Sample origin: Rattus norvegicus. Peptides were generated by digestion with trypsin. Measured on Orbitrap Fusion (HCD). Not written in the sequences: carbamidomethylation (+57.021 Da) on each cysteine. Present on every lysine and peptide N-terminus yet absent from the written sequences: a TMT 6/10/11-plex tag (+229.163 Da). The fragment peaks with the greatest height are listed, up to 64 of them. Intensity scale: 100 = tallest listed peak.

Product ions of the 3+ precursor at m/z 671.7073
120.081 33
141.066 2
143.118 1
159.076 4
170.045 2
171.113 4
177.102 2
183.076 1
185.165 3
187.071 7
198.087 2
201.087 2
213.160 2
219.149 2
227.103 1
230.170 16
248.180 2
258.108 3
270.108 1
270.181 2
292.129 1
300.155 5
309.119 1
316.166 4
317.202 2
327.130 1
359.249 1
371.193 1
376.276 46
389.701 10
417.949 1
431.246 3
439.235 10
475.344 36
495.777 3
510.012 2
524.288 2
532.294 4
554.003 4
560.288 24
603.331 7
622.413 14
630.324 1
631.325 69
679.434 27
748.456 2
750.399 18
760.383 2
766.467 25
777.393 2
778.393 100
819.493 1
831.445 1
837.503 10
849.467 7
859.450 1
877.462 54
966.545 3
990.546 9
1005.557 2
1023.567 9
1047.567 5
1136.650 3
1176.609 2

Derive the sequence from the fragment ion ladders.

The precursor's neutral mass is 2012.100 Da, given m/z 671.7073 and charge 3+.

Series: y; read from: C-terminus; start: water plus a proton (19.018):
y1 376.276: +357.258 = K(+229.16)
y2 475.344: +99.068 = V
y3 622.413: +147.069 = F
y4 679.434: +57.021 = G
y5 766.467: +87.033 = S
y6 837.503: +71.036 = A
y7 966.545: +129.042 = E
y8 1023.567: +57.022 = G
y9 1136.650: +113.083 = L/I
Last y -> MH+ (whole peptide): 876.46 = an unassigned stretch

b ions, from the N-terminus, starting at a proton (1.007):
b1 317.202: +316.195 = S with the terminal +229.16
b? 431.246: +114.044 = maybe N, or G + G
b? 560.288: +129.042 = E
b? 631.325: +71.037 = A
b? 778.393: +147.068 = F
b? 877.462: +99.069 = V
b? 990.546: +113.084 = L/I
b? 1047.567: +57.021 = G
b? 1176.609: +129.042 = E

So far the sequence reads S[114.044 Da]EAFVLGEASGFVK, with masses in place of the unread parts. L is written for L/I.

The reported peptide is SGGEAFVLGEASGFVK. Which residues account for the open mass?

GG weighs 114.043, for the gap of 114.044.
Whole peptide: calculated 2012.098 Da, measured 2012.100.

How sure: near certain
Labelled peaks: immonium F = 120.081 | internal AS-H2O = 141.066 | internal LG-CO = 143.118 | internal AS = 159.076 | internal LG = 171.113 | internal EA-H2O = 183.076 | internal VL-CO = 185.165 | internal GE = 187.071 | internal EA = 201.087 | internal VL = 213.160 | intact tag = 230.170 | internal GEA = 258.108 | internal VLG = 270.181 | internal SGF = 292.129 | internal LGE = 300.155 | b(1)+ = 317.202 | y(1)-NH3+ = 359.249 | internal LGEA = 371.193 | y(1)+ = 376.276 | b(3)+ = 431.246 | y(2)+ = 475.344 | a(4)+ = 532.294 | b(4)+ = 560.288 | a(5)+ = 603.331 | y(3)+ = 622.413 | b(5)+ = 631.325 | y(4)+ = 679.434 | y(5)-H2O+ = 748.456 | a(6)+ = 750.399 | b(6)-H2O+ = 760.383 | y(5)+ = 766.467 | b(6)+ = 778.393 | y(6)-H2O+ = 819.493 | y(6)+ = 837.503 | a(7)+ = 849.467 | b(7)-H2O+ = 859.450 | b(7)+ = 877.462 | y(7)+ = 966.545 | b(8)+ = 990.546 | y(8)-H2O+ = 1005.557 | y(8)+ = 1023.567 | b(9)+ = 1047.567 | y(9)+ = 1136.650 | b(10)+ = 1176.609